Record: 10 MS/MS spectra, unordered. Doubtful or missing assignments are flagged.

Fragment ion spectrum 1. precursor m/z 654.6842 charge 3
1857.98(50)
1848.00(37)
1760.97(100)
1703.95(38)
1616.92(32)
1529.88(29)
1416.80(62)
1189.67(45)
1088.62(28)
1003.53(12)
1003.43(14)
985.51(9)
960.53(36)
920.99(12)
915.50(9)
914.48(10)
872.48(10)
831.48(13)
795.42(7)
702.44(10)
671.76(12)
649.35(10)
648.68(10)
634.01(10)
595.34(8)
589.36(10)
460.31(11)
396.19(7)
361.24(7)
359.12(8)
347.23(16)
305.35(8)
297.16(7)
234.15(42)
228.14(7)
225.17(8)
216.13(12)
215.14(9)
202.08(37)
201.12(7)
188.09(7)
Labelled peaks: int SL 201.12, b2 202.08, int LT 215.14, y2-H2O 216.13, int LN 228.14, y2 234.15, y3 347.23, y4 460.31, y5 589.36, y10^2 595.34, parent-H2O^3 648.68, y6 702.44, y7 831.48, y16-NH3^2 872.48, y17-H2O^2 915.50, y8 960.53, y9 1088.62, y10 1189.67, y12 1416.80, y13 1529.88, y14 1616.92, y15 1703.95, y16 1760.97, y17 1848.00
Plausible peptides:
- NSGSSLNLTKEELELISK, probability 99%
PTMs: none | Calculated monoisotopic mass: 1961.0317 Da | Bonds covered: 15 of 17 | From protein: Ribosome biogenesis protein ERB1 (ERB1, Q04660) | Order not shown by the fragments: N7-L8, S17-K18

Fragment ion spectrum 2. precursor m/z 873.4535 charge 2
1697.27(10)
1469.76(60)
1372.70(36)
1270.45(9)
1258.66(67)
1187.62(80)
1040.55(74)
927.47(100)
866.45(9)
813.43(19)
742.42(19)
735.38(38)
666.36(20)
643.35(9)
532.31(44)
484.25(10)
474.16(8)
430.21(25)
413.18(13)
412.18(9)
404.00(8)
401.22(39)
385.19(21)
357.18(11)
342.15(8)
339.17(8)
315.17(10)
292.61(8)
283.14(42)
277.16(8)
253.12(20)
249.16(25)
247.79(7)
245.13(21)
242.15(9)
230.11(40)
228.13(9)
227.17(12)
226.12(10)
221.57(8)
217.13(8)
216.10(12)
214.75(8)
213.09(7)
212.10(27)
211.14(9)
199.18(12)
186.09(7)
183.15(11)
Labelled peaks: int LP-CO 183.15, int NA 186.09, int LP 211.14, int PN 212.10, int TN 216.10, int IN 228.13, a2 249.16, b2 277.16, int PNA 283.14, int PNAF 430.21, y5 666.36, y12^2 735.38, y6 813.43, y7 927.47, y8 1040.55, y9 1187.62, y10 1258.66, y11 1372.70, y12 1469.76
Plausible peptides:
- YLPNAFINFTNLYR, probability 99%
PTMs: none | Calculated monoisotopic mass: 1744.8937 Da | Bonds covered: 8 of 13 | From protein: Protein DOP1 (DOP1, Q03921) | Order not shown by the fragments: Y1-L2, T10-R14

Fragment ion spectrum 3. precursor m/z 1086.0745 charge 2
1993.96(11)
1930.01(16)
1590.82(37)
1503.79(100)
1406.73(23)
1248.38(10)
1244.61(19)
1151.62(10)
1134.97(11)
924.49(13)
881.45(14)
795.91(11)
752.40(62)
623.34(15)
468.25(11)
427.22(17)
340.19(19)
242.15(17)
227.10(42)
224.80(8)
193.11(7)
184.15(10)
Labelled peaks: int PE 227.10, b2 242.15, int PEI 340.19, int PEIS 427.22, b4 468.25, y5 623.34, y14^2 752.40, y15^2 795.91, y8 924.49, y10 1151.62, y13 1406.73, y14 1503.79, y15 1590.82, y18 1930.01
Plausible peptides:
- LQPEISPPTGNLAMVFTDIK, probability 90%
PTMs: none | Calculated monoisotopic mass: 2170.1344 Da | Bonds covered: 8 of 19 | From protein: Adenylate cyclase (CYR1, P08678) | Order not shown by the fragments: L1-Q2, P3-E4, P8-G10, N11-L12, A13-V15, F16-K20

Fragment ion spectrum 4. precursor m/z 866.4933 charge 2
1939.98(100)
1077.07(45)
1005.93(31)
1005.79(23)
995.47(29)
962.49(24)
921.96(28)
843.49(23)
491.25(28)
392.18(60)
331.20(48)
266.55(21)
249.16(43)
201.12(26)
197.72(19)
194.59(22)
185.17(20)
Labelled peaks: a2 249.16, y3 331.20, b3 392.18, b4 491.25
Plausible peptides:
- LYDVVELTELIIPSK, probability 60%

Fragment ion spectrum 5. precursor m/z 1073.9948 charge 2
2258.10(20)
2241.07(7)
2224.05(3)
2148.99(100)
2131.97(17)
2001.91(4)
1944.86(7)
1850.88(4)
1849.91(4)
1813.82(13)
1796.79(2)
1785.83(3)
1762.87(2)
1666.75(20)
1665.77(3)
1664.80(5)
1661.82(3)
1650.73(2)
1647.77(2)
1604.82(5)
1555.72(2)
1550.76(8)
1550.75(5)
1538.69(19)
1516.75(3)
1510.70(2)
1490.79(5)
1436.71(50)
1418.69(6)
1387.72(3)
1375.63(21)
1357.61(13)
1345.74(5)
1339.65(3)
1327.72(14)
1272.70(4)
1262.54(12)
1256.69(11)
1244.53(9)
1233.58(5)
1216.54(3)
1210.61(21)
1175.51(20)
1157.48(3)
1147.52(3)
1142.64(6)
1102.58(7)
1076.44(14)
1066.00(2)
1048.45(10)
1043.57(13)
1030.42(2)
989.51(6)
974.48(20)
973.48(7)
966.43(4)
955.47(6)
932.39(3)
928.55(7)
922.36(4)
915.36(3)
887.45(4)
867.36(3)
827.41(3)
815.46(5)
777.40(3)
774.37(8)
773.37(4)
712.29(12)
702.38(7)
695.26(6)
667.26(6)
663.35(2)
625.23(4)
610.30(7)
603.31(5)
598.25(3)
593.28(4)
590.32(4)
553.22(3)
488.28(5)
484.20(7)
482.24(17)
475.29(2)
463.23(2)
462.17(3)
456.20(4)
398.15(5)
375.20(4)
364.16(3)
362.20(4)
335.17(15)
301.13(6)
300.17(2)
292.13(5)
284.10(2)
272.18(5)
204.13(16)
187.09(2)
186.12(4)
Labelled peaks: y2-H2O 186.12, y2 204.13, y3 335.17, a3 456.20, y4 482.24, b3 484.20, y5-NH3 593.28, b4 598.25, y5 610.30, b5-NH3 695.26, b5 712.29, y6 773.37, y8-H2O 955.47, y8 973.48, b9-NH3 1157.48, y12-NH3 1418.69
Plausible peptides:
- [Gln->pyro-Glu]-QWWNNPEHVSLYQFMGK, probability 99%
PTMs: cyclisation to pyroglutamate on the N-terminus | Calculated monoisotopic mass: 2145.9731 Da | Bonds covered: 9 of 16 | From protein: Methionine--tRNA ligase, cytoplasmic (MES1, P00958) | Order not shown by the fragments: Q1-W3, P6-V9, S10-L11, G16-K17

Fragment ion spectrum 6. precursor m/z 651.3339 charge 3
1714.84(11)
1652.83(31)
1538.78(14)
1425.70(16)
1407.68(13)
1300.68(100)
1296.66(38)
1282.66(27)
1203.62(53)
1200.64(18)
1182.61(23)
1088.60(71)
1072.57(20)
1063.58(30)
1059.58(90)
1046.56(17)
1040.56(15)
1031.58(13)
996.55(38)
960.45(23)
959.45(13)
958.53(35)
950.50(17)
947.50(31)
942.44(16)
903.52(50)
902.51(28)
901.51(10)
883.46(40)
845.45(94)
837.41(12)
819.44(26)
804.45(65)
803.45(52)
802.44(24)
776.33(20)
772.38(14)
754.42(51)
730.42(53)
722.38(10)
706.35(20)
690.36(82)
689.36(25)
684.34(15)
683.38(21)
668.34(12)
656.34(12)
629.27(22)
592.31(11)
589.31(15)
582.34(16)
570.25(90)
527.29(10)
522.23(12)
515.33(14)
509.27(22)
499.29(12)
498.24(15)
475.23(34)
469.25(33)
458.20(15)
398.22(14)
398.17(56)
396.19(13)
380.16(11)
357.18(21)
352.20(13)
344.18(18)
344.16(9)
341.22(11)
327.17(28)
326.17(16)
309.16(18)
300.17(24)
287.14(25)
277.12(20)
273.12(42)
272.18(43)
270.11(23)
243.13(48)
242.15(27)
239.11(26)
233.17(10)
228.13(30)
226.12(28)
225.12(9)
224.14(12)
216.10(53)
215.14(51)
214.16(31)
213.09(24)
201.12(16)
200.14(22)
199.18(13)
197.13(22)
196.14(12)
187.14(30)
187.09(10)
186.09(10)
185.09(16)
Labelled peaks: a2 272.18, b2 300.17, y3 398.22, y4 469.25, y5 582.34, b5 656.34, y6 683.38, y7 754.42, y8 883.46, y9 996.55, y11 1182.61, y12 1296.66, y13-H2O 1407.68, y13 1425.70, y14 1538.78, y15 1652.83
Plausible peptides:
- IWNLENGELEATLANHK, probability 99%
PTMs: none | Calculated monoisotopic mass: 1950.9799 Da | Bonds covered: 12 of 16 | From protein: U3 small nucleolar RNA-associated protein 13 (UTP13, Q05946) | Order not shown by the fragments: I1-W2, G7-E8, N15-K17

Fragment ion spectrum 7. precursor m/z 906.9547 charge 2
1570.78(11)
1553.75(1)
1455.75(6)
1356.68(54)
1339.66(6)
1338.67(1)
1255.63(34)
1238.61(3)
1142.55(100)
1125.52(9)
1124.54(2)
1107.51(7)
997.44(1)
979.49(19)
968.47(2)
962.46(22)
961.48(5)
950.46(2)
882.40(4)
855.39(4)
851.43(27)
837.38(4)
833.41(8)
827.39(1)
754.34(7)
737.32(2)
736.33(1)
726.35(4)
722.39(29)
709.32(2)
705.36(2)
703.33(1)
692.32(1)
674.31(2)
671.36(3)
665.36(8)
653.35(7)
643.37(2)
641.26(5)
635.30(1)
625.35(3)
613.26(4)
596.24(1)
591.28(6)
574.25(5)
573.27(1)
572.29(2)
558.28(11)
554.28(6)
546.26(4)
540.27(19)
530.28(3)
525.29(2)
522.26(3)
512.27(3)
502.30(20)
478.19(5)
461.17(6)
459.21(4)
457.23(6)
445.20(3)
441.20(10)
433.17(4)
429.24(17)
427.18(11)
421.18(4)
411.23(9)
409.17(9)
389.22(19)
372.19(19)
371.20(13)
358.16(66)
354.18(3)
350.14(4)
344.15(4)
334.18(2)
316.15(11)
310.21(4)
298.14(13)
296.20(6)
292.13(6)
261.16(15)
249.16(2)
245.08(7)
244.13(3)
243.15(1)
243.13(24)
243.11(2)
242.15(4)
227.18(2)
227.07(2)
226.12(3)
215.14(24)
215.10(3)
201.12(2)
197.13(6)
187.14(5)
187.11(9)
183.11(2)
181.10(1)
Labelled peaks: int VT-H2O 183.11, int DV-CO 187.11, int VT 201.12, int DV 215.10, a2 215.14, int ED-H2O 227.07, int IQ 242.15, int QN 243.11, b2 243.13, y2-H2O 243.15, y2-NH3 244.13, int ED 245.08, y2 261.16, int YQ 292.13, int DVT-H2O 298.14, int DVT 316.15, int GYI 334.18, int EDV 344.15, int EGY 350.14, b3 358.16, y3-H2O 371.20, y3-NH3 372.19, y3 389.22, int YQE 421.18, a4 429.24, int EDVT 445.20, b4 457.23, int YQEG 478.19, y4 502.30, a5 530.28, b5-H2O 540.27, b5 558.28, a6 643.37, b6-H2O 653.35, y5 665.36, b6 671.36, y6-NH3 705.36, y6 722.39, y7-H2O 833.41, y7 851.43, y8-H2O 961.48, y8-NH3 962.46, y8 979.49, y9-H2O 1124.54, y9-NH3 1125.52, y9 1142.55, y10-NH3 1238.61, y10 1255.63, y11-H2O 1338.67, y11-NH3 1339.66, y11 1356.68, y12 1455.75, y13-NH3 1553.75, y13 1570.78
Plausible peptides:
- LEDVTIYQEGYIQNK, probability 99%
PTMs: none | Calculated monoisotopic mass: 1811.8941 Da | Bonds covered: 12 of 14 | From protein: Adenylyl cyclase-associated protein (SRV2, P17555) | Order not shown by the fragments: L1-E2, N14-K15

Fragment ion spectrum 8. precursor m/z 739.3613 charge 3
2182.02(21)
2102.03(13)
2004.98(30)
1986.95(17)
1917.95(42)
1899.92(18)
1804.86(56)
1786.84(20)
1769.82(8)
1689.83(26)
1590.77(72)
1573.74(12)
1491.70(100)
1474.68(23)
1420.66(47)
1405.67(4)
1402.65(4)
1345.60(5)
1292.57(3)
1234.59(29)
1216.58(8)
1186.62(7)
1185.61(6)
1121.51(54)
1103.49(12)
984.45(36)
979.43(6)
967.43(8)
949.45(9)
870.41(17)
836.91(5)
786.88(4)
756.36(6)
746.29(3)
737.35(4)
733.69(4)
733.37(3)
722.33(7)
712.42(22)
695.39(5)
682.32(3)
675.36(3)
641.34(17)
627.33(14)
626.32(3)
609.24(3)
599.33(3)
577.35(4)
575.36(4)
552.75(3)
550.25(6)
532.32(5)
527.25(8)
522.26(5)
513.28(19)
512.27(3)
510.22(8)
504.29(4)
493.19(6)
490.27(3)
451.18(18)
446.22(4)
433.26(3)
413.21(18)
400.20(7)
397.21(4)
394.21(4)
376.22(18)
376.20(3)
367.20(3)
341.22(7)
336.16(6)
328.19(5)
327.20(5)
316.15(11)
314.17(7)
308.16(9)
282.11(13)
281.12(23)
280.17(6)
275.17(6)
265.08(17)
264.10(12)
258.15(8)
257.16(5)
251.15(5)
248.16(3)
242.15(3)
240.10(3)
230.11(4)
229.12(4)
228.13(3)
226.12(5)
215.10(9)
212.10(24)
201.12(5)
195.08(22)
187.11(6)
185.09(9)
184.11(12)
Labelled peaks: a2 184.11, int PS 185.09, int DV-CO 187.11, b2-NH3 195.08, int SL 201.12, b2 212.10, int DV 215.10, int VAG 228.13, int LD 229.12, int TQ 230.11, int LH 251.15, y2-H2O 257.16, y2-NH3 258.15, y2 275.17, b3-H2O 281.12, b3-NH3 282.11, int DVV 314.17, int SLD 316.15, int VVAG 327.20, int LDV 328.19, y3 376.22, b4-H2O 394.21, b5-NH3 510.22, int PSLDV 512.27, y4 513.28, b5 527.25, y9-NH3^2 552.75, b6 626.32, y11^2 682.32, parent-H2O^3 733.37, parent-NH3^3 733.69, y13-H2O^2 737.35, y6 756.36, y14-H2O^2 786.88, y15-NH3^2 836.91, y7 870.41, y8-NH3 967.43, y8 984.45, y9-H2O 1103.49, y9 1121.51, y10-H2O 1216.58, y10 1234.59, y12-H2O 1402.65, y12 1420.66, y13-NH3 1474.68, y13 1491.70, y14-NH3 1573.74, y14 1590.77, y15 1689.83, y16-H2O 1786.84, y16 1804.86, y17 1917.95, y18-H2O 1986.95, y18 2004.98, y19 2102.03
Plausible peptides:
- NPSLDVVAGELHNNNEHTQK, probability 99%
PTMs: none | Calculated monoisotopic mass: 2215.0618 Da | Bonds covered: 17 of 19 | From protein: COPII coat assembly protein SEC16 (SEC16, P48415) | Order not shown by the fragments: N15-E16, Q19-K20

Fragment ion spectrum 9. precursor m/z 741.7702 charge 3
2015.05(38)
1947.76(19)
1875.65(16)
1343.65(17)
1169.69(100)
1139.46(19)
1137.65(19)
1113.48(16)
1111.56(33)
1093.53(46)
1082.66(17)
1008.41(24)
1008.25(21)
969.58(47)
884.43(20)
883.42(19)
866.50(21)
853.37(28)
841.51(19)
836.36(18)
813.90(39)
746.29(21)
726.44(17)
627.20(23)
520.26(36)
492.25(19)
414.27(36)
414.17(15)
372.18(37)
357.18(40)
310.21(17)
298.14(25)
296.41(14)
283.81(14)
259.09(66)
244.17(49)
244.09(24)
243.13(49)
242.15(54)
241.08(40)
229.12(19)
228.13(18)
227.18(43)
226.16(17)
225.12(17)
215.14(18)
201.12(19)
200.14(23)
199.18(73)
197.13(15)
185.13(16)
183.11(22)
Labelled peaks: a2 199.18, y2-H2O 226.16, b2 227.18, y2 244.17, y4 414.27, b7 726.44, y8 841.51, b9-H2O 866.50, y9 969.58, y10 1082.66, y11 1169.69
Plausible peptides:
- LIISDALASAVSLQNSLIGLPK, probability 90%
PTMs: none | Calculated monoisotopic mass: 2222.2886 Da | Bonds covered: 8 of 21 | From protein: LAS seventeen-binding protein 5 (LSB5, P25369) | Order not shown by the fragments: I3-L7, A8-V11, N15-I18, G19-L20, P21-K22

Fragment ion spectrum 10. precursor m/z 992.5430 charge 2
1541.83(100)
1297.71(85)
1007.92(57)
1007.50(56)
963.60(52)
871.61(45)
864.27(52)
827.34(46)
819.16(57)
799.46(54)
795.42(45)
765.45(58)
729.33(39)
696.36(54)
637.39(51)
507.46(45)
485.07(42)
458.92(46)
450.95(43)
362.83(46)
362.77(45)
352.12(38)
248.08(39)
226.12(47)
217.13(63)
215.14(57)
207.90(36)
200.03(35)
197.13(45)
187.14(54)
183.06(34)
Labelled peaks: a2 187.14, b2-H2O 197.13, b2 215.14, y5 637.39, y6 765.45, y8 963.60, y11 1297.71, y13 1541.83
Plausible peptides:
- LTLDPFGNYVVQYIITK, probability 90%
PTMs: none | Calculated monoisotopic mass: 1983.0717 Da | Bonds covered: 6 of 16 | From protein: Pumilio homology domain family member 4 (PUF4, P25339) | Order not shown by the fragments: L1-T2, L3-D4, P5-F6, G7-Y9, Y13-K17

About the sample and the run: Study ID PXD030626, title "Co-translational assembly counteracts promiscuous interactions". Biological source: Saccharomyces cerevisiae. Enzyme: trypsin. Instrument for these spectra: Orbitrap Fusion Lumos. Multiply charged fragments may be listed at their singly charged m/z, since the data were charge-deconvoluted.